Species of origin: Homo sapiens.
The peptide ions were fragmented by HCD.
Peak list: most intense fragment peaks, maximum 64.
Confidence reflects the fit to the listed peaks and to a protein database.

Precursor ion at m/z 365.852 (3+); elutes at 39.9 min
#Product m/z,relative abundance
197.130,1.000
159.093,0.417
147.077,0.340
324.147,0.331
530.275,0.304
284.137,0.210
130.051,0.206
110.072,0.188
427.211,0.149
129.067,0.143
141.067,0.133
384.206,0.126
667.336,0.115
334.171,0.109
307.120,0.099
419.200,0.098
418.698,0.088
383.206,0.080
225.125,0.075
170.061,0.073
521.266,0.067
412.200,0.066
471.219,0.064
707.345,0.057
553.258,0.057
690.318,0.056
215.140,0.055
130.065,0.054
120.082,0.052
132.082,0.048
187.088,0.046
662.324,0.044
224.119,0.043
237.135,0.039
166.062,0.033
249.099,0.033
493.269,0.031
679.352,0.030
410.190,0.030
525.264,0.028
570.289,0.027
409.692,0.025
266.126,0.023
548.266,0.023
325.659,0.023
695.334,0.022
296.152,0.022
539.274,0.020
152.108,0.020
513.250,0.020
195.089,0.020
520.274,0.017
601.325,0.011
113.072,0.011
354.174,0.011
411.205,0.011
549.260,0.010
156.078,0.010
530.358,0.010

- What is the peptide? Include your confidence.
  ELWHFVHQ - almost certain

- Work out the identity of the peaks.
  immonium H = 110.072; immonium F = 120.082; y1-H2O = 129.067; y1-NH3 = 130.051; y1 = 147.077; immonium W = 159.093; a2 = 215.140; b2-H2O = 225.125; int. VH = 237.135; y2-H2O = 266.126; y2 = 284.137; int. WH-CO = 296.152; int. WH = 324.147; y5-NH3++ = 325.659; y5++ = 334.171; y3 = 383.206; int. HFV = 384.206; b3-H2O = 411.205; y6-NH3++ = 418.698; y6++ = 427.211; int. WHF = 471.219; y4-NH3 = 513.250; int. HFVH = 521.266; y4 = 530.275; b4-H2O = 548.266; int. WHFV = 570.289; y5 = 667.336; b5-H2O = 695.334

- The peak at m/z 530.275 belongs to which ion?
  The peak at m/z 530.275 belongs to y4, i.e. the last 4 residues (FVHQ), charge 1+.

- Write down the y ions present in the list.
  y1, y2, y3, y4, y5 and y6.

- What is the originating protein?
  Protein Aster-B (GRAMD1B, Q3KR37), residues 213 to 220.